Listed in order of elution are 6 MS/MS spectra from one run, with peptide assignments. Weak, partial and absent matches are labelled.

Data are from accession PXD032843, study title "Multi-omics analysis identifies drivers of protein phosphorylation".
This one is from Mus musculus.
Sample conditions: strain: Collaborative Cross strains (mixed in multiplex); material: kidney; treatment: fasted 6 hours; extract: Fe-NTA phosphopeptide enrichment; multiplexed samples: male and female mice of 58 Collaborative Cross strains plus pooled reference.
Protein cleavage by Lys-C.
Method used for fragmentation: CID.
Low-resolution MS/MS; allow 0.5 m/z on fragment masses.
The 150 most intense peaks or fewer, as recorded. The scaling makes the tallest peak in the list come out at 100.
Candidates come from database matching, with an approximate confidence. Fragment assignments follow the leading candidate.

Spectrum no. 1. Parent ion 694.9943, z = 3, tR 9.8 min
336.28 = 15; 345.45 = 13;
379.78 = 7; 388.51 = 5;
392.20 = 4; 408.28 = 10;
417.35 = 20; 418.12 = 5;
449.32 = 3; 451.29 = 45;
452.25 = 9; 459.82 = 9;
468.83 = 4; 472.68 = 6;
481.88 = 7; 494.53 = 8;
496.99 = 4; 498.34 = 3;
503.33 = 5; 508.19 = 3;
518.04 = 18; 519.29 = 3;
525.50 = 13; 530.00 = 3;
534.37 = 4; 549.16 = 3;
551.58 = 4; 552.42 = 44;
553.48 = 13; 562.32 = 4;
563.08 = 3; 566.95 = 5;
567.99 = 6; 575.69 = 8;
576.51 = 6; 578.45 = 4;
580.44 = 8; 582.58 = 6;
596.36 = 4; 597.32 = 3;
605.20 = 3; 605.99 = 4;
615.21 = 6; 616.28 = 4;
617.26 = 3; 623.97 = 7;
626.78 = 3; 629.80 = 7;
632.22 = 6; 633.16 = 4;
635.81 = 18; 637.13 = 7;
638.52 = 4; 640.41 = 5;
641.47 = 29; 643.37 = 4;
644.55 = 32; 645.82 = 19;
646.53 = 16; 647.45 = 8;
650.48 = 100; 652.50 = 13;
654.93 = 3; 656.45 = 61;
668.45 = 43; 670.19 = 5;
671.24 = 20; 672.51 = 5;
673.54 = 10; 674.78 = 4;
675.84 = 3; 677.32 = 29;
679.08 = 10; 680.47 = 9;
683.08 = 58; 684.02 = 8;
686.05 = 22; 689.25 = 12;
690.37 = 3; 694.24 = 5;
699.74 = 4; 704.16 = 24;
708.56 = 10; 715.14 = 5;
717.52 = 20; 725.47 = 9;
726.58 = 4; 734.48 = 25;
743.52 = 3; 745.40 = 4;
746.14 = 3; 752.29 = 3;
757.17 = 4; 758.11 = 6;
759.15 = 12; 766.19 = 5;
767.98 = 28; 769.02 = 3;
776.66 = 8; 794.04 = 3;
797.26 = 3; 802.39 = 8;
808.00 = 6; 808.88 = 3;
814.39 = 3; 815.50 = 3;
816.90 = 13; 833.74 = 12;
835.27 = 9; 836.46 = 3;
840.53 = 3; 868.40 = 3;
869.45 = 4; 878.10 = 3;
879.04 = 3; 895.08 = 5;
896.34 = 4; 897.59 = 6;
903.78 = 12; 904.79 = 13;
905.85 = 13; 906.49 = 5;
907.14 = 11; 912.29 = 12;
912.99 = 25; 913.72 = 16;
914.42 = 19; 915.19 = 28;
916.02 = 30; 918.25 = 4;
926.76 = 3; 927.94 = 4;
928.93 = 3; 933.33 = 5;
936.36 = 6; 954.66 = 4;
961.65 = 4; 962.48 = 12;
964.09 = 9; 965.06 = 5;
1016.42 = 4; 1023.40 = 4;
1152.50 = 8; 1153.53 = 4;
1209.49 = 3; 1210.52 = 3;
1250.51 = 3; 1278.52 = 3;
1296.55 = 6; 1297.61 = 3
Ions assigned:
* 451.29 = y1 +K[+304.2071]
* 552.42 = y2 +T
* 345.45 = y3++ +H
* 417.35 = y5++ +GS
* 962.48 = y6 +E
* 525.50 = y7++ +S
* 575.69 = y8++ +T
* 641.47 = y9++ +M
* 734.48 = y11++ +GE
* 392.20 = b1 +[+304.2071]-S
* 449.32 = b2 +G
* 802.39 = b5 +S[+79.9663]GE
* 933.33 = b6 +M
* 1250.51 = b9 +TSE
* 816.90 = b13++
* 835.27 = b6-H3PO4
* 1152.50 = b9-H3PO4
* 1296.55 = b11-H3PO4
* 717.52 = b12-H3PO4++
* 767.98 = b13-H3PO4++
* 452.25 = y1 isotope
* 553.48 = y2 isotope
* 836.46 = b6-H3PO4 isotope
* 1153.53 = b9-H3PO4 isotope
* 1297.61 = b11-H3PO4 isotope
Top hit: [+304.2071]-SGS[+79.9663]GEMTSEGSHTK[+304.2071]
Match confidence: 0.60
Alternative assignments: [+304.2071]-S[+79.9663]GSGEMTSEGSHTK[+304.2071] (prob. 0.35)

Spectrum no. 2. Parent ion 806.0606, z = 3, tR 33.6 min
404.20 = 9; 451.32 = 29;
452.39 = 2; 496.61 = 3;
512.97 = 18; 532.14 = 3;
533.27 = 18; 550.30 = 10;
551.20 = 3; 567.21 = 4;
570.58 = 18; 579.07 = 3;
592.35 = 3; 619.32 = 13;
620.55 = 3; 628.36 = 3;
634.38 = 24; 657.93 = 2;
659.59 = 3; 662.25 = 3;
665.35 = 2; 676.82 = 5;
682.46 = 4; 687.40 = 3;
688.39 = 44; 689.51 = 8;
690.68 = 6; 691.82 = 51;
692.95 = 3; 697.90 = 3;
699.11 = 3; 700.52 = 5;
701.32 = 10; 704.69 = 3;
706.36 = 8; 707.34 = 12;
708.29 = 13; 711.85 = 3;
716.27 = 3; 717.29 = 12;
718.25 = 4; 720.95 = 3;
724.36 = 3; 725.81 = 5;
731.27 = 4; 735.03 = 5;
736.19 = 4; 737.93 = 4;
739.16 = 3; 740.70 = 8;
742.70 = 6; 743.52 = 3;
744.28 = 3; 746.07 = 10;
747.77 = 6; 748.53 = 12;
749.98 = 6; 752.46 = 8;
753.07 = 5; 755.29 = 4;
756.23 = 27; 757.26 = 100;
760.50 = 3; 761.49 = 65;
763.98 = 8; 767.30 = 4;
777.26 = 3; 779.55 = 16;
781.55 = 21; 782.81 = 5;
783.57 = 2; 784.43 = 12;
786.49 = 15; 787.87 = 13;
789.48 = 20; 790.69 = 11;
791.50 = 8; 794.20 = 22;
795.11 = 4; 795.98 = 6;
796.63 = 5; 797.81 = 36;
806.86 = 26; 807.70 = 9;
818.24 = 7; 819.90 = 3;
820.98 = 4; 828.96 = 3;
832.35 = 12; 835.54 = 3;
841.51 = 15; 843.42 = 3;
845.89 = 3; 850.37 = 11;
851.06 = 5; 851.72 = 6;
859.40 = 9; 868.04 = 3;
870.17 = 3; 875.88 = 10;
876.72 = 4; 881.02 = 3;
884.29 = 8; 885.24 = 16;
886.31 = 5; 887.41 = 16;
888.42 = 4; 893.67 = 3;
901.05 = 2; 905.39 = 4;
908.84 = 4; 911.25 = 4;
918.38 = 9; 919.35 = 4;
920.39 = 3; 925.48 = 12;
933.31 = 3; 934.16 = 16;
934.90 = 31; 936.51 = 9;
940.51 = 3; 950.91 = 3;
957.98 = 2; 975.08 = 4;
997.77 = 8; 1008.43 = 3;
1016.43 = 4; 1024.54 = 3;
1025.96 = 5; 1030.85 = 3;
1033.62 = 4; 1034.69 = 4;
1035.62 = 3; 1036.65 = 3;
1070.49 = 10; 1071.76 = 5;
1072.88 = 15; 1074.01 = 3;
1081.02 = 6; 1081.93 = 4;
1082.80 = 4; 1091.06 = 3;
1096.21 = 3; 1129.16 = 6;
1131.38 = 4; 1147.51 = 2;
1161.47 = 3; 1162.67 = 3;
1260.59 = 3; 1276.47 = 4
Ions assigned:
* 451.32 = y1 +K[+304.2071]
* 550.30 = y2 +V
* 717.29 = y3 +S[+79.9663]
* 905.39 = y5 +TS
* 404.20 = b1 +[+304.2071]-V
* 533.27 = b2 +E
* 701.32 = b4 +PA
* 887.41 = b5 +W
* 1024.54 = b6 +H
* 512.97 = b6++
* 570.58 = b7++ +D
* 634.38 = b8++ +Q
* 691.82 = b9++ +D
* 850.37 = b12++ +ETS
* 619.32 = y3-H3PO4
* 706.36 = y4-H3PO4
* 936.51 = y6-H3PO4
* 797.81 = b11-H2O++
* 841.51 = b12-H2O++
* 934.90 = b14-H3PO4++
* 756.23 = b10++ or y10-H2O++
* 452.39 = y1 isotope
* 551.20 = y2 isotope
* 718.25 = y3 isotope
Top hit: [+304.2071]-VEPAWHDQDETSS[+79.9663]VK[+304.2071]
Match confidence: 0.85
Alternative assignments: [+304.2071]-VEPAWHDQDETS[+79.9663]SVK[+304.2071] (prob. 0.05); [+304.2071]-VEPAWHDQDET[+79.9663]SSVK[+304.2071] (prob. 0.05)
Precursor error: -0.2 ppm
Cleavages seen: 12 of 14

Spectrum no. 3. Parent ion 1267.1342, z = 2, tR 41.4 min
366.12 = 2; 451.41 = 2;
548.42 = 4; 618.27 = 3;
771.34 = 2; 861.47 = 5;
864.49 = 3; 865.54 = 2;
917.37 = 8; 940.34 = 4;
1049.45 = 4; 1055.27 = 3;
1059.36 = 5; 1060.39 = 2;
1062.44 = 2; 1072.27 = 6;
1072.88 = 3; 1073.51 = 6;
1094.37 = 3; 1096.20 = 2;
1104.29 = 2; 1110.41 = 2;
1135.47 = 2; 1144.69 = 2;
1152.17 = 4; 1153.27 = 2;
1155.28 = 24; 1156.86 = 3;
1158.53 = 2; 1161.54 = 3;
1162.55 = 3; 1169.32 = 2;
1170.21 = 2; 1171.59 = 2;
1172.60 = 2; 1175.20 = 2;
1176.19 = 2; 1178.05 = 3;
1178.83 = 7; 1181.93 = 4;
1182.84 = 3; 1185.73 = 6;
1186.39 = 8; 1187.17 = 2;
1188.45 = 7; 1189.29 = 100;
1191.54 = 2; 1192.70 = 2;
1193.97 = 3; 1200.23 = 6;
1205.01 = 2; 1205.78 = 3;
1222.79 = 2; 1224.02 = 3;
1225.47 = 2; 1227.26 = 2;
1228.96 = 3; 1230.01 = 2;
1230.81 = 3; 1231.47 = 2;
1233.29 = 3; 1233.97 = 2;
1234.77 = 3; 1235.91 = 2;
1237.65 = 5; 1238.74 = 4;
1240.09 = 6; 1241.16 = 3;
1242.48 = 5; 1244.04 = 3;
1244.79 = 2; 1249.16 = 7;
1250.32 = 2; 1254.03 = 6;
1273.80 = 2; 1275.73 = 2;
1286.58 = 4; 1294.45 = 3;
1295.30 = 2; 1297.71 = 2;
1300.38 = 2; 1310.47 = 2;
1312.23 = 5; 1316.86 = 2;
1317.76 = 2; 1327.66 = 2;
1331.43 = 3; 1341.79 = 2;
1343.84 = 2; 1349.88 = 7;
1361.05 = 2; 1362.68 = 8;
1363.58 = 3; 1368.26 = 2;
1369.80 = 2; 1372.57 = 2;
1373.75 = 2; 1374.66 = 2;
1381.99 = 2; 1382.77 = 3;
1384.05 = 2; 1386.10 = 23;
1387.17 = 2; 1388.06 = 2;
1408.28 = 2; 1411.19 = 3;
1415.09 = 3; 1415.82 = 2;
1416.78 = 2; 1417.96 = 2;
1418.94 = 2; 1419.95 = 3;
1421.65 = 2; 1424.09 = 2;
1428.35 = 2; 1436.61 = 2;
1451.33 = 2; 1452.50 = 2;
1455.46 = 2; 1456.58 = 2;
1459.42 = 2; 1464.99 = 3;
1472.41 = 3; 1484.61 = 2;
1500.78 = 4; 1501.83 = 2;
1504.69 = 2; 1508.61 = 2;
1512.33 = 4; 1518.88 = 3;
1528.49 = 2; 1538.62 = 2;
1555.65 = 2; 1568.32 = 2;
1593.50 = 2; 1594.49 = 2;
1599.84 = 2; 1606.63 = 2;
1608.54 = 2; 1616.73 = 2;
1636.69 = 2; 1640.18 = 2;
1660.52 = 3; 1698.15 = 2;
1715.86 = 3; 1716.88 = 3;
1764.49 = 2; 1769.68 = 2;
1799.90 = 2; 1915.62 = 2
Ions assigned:
* 451.41 = y1 +K[+304.2071]
* 861.47 = y5
* 1049.45 = y7 +ST
* 1362.68 = y10 +PSE
* 1715.86 = y13 +VSS[+79.9663]
* 618.27 = b3 +[+304.2071]-TPD
* 917.37 = b6 +AEV
* 1161.54 = y8-NH3
* 1518.88 = y12-H3PO4
* 1073.51 = b8-H3PO4
* 1363.58 = y10 isotope
* 1716.88 = y13 isotope
Top hit: [+304.2071]-TPDAEVSS[+79.9663]PSESTPAELK[+304.2071]
Match confidence: 0.75
Alternative assignments: [+304.2071]-TPDAEVS[+79.9663]SPSESTPAELK[+304.2071] (prob. 0.15)

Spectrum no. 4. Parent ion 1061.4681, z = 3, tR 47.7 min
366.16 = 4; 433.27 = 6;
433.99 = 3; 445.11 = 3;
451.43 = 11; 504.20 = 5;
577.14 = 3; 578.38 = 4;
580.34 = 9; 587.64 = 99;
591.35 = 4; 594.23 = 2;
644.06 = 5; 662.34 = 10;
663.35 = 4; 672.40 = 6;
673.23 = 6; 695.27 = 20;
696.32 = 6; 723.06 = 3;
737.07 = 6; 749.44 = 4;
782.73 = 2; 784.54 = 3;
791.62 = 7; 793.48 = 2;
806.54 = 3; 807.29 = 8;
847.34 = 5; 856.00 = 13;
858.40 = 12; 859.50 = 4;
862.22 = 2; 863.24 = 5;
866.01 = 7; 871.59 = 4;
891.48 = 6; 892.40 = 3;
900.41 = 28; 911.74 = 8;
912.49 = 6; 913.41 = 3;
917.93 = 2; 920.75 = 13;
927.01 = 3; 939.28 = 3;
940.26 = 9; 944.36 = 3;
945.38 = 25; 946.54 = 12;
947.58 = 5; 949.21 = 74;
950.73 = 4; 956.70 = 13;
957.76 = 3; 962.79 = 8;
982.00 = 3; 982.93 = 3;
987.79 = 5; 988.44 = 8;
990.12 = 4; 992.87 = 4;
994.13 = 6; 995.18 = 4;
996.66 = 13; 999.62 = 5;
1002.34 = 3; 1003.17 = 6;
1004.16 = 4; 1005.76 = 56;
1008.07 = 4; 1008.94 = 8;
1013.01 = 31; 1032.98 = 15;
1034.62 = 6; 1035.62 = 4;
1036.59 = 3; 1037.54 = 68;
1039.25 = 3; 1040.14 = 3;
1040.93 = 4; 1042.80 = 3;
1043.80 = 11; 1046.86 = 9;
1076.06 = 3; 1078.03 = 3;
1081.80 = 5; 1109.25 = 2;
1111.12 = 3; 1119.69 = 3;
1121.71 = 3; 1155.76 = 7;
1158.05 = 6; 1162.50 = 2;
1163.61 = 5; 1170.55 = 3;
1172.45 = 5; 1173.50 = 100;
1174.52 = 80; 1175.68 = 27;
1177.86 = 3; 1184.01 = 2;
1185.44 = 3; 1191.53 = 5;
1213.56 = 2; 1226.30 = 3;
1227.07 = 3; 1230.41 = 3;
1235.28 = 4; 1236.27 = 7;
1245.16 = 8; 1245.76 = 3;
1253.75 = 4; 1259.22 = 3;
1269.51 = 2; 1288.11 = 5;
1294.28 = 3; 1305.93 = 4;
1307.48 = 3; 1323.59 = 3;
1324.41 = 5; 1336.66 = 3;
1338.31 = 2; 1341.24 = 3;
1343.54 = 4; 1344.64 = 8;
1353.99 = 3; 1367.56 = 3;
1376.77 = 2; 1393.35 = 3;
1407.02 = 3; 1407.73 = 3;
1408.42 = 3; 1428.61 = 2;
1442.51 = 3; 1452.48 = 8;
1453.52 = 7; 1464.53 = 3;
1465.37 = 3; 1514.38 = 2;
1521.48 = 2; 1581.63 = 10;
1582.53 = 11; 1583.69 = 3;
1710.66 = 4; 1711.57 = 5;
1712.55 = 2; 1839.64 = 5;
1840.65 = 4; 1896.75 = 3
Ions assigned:
* 451.43 = y1 +K[+304.2071]
* 580.34 = y2 +E
* 695.27 = y3 +D
* 858.40 = y4 +Y
* 945.38 = y5 +S
* 1173.50 = y7 +PM
* 587.64 = y7++
* 504.20 = b2 +[+304.2071]-QA
* 591.35 = b3 +S
* 662.34 = b4 +A
* 749.44 = b5 +S
* 912.49 = b6 +Y
* 1323.59 = b9 +DS[+79.9663]E
* 1452.48 = b10 +E
* 1581.63 = b11 +E
* 1710.66 = b12 +E
* 856.00 = b12++
* 1839.64 = b13 +E
* 920.75 = b13++
* 1896.75 = b14 +G
* 949.21 = b14++
* 1005.76 = b15++ +L
* 807.29 = b12-H3PO4++
* 956.70 = b15-H3PO4++
* 996.66 = b15-H2O++
* 940.26 = b14-H2O++ or b14-NH3++
* 663.35 = b4 isotope
* 696.32 = y3 isotope
* 859.50 = y4 isotope
* 913.41 = b6 isotope
* 946.54 = y5 isotope
* 1174.52 = y7 isotope
* 1453.52 = b10 isotope
* 1582.53 = b11 isotope
* 1711.57 = b12 isotope
* 1840.65 = b13 isotope
Top hit: [+304.2071]-QASASYDS[+79.9663]EEEEEGLPMSYDEK[+304.2071]
Match confidence: 0.70
Alternative assignments: [+304.2071]-QASASY[+79.9663]DSEEEEEGLPMSYDEK[+304.2071] (prob. 0.20); [+304.2071]-QASAS[+79.9663]YDSEEEEEGLPMSYDEK[+304.2071] (prob. 0.05)

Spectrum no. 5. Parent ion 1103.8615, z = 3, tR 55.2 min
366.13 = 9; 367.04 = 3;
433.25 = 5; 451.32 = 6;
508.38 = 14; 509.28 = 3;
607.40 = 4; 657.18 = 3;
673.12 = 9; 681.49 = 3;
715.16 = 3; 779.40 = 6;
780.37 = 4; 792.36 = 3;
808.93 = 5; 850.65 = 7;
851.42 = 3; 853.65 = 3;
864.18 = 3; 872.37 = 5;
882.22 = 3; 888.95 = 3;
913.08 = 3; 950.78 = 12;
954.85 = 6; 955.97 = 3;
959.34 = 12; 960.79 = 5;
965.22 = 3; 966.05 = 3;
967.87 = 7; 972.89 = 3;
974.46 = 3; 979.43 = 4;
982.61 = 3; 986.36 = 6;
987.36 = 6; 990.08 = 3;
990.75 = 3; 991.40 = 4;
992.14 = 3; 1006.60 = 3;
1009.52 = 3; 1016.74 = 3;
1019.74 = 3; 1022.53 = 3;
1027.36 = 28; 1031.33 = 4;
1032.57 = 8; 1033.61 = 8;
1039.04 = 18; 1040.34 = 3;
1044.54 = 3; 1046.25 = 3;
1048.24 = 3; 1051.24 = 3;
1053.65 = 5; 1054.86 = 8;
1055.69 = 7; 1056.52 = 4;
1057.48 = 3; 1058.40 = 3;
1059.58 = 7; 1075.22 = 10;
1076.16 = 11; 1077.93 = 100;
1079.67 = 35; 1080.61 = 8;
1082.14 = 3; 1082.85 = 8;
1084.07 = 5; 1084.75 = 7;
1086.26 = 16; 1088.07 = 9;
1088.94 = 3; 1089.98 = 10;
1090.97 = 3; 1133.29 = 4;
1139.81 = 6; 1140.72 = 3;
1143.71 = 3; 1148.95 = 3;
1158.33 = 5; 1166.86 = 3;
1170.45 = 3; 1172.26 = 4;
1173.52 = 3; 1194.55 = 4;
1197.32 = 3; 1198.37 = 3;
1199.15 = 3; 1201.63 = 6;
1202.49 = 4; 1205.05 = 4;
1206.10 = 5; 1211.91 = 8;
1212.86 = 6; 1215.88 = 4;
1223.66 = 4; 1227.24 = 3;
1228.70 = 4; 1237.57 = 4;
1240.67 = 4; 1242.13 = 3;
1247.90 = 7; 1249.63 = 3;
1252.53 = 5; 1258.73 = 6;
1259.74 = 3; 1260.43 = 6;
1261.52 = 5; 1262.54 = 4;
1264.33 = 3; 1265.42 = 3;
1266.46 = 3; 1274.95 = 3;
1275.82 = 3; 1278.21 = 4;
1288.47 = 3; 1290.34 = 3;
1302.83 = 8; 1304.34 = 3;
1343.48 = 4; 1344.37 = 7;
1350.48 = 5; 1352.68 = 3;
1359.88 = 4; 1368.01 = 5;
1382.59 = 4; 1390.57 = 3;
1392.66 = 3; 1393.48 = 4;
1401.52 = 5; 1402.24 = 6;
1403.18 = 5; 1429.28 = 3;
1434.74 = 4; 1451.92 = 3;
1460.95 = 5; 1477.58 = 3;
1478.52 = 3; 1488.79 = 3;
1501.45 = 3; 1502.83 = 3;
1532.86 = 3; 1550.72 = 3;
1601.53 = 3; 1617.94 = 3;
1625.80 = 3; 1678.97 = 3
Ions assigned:
* 451.32 = y1 +K[+304.2071]
* 508.38 = y2 +G
* 607.40 = y3 +V
* 779.40 = y5 +GD
* 1201.63 = b8
* 1302.83 = b9 +T
* 959.34 = b6 or b15-NH3++
* 509.28 = y2 isotope
* 780.37 = y5 isotope
* 1202.49 = b8 isotope
Top hit: [+304.2071]-QPANMILETGQESETTS[+79.9663]EEAGDVGK[+304.2071]
Match confidence: 0.40
Alternative assignments: [+304.2071]-QPANMILETGQESETT[+79.9663]SEEAGDVGK[+304.2071] (prob. 0.20); [+304.2071]-QPANMILETGQESET[+79.9663]TSEEAGDVGK[+304.2071] (prob. 0.15); [+304.2071]-QPANMILETGQES[+79.9663]ETTSEEAGDVGK[+304.2071] (prob. 0.15)

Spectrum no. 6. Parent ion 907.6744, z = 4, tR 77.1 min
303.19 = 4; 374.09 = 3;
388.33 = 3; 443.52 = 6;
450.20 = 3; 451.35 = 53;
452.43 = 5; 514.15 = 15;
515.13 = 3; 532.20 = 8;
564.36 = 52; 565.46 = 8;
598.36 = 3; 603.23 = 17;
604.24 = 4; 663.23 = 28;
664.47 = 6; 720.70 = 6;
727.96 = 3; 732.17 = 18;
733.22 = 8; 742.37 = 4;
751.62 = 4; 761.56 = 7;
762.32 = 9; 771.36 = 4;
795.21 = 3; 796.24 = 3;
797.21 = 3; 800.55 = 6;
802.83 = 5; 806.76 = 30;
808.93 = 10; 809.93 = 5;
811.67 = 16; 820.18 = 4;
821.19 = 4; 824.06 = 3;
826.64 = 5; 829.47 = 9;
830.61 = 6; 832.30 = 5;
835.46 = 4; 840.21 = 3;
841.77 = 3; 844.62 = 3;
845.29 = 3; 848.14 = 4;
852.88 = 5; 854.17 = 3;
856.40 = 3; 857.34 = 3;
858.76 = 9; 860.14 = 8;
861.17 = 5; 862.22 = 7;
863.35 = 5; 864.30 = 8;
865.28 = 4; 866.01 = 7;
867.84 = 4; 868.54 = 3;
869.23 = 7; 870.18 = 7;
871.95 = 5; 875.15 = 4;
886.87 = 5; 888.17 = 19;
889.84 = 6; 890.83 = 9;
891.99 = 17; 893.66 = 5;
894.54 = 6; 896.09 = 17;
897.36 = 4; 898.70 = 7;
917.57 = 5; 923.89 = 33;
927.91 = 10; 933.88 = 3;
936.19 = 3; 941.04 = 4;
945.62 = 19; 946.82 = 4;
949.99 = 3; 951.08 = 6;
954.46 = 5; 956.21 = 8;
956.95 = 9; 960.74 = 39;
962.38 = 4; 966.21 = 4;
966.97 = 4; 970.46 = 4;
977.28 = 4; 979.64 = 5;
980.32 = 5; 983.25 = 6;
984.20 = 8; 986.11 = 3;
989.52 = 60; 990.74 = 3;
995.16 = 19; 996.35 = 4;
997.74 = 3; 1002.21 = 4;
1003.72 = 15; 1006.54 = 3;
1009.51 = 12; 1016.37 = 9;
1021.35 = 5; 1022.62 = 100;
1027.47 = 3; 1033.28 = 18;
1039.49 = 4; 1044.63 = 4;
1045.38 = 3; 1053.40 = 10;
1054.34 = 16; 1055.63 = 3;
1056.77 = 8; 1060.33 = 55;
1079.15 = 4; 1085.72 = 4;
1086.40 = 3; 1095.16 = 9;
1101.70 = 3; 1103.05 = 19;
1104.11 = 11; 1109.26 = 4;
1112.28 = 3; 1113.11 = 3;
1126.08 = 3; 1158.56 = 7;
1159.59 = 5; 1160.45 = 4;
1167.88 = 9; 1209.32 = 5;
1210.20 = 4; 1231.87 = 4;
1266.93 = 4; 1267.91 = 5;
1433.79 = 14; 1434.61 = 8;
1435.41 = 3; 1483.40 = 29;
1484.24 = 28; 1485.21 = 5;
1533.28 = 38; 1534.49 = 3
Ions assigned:
* 451.35 = y1 +K[+304.2071]
* 564.36 = y2 +L
* 663.23 = y3 +V
* 762.32 = y4 +V
* 806.76 = y19+++
* 1056.77 = y26+++
* 303.19 = b2 +[+42.0106]-ME
* 374.09 = b3 +A
* 532.20 = b5 +SA
* 603.23 = b6 +A
* 732.17 = b7 +E
* 811.67 = b22+++
* 1433.79 = b26++
* 1483.40 = b27++ +V
* 1103.05 = y17-H2O++
* 514.15 = b5-H2O
* 962.38 = b19-H3PO4++
* 1167.88 = b22-H3PO4++
* 923.89 = y22+++ or b26-H3PO4+++
* 989.52 = b28-H3PO4+++ or b27+++
* 1016.37 = a10 or b28-H2O+++
* 452.43 = y1 isotope
* 515.13 = b5-H2O isotope
* 565.46 = y2 isotope
* 604.24 = b6 isotope
* 733.22 = b7 isotope
Top hit: [+42.0106]-MEASAAEQPSS[+79.9663]PPPPLGDHC[+57.0215]IHDGDFVVLK[+304.2071]
Match confidence: 0.95
Precursor error: -1.7 ppm
Cleavages seen: 12 of 29